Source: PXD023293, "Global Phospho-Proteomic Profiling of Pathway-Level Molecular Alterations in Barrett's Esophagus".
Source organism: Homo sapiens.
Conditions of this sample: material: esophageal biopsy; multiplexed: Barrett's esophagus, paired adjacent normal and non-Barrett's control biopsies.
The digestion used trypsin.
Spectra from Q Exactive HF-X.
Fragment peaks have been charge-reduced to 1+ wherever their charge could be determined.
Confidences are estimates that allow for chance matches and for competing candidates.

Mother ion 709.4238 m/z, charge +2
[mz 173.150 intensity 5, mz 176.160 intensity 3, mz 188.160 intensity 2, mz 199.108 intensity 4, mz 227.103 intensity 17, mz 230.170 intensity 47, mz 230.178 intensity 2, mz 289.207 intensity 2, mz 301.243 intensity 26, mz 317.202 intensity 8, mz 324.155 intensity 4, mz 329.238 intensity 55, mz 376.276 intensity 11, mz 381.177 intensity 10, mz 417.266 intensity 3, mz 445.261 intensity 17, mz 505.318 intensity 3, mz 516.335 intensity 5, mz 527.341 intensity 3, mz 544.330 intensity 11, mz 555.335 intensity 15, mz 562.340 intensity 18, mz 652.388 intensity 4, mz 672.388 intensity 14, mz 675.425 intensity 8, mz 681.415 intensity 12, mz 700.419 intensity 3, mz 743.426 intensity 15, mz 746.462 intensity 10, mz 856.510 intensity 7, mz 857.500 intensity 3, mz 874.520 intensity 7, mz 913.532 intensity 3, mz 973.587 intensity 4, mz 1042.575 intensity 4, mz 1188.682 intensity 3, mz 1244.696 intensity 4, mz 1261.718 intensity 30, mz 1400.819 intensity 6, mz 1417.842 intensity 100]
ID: (+229.16)-SQVQAIGEK(+229.16)
Certainty: 0.99
Modifications: a TMT 6/10/11-plex tag on the N-terminus and a TMT 6/10/11-plex tag on K9 | Elemental formula: C56[13C]8H110N14[15N]2O19 | Theoretical neutral mass: 1416.8342 Da | Share of listed intensity explained: 59% | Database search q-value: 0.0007 | Neutral mass: 1416.833 Da | Order not shown by the fragments: none
Ions assigned:
intact tag	230.170
a1	289.207
b1	317.202
y1	376.276
a2	417.266
b2	445.261
y2	505.318
a3	516.335
b3	544.330
y3	562.340
b4	672.388
y4	675.425
p-H2O(2+)	700.419
b5	743.426
y5	746.462
b6	856.510
y6-NH3	857.500
y6	874.520
b7	913.532
y7	973.587
b8	1042.575
p	1417.842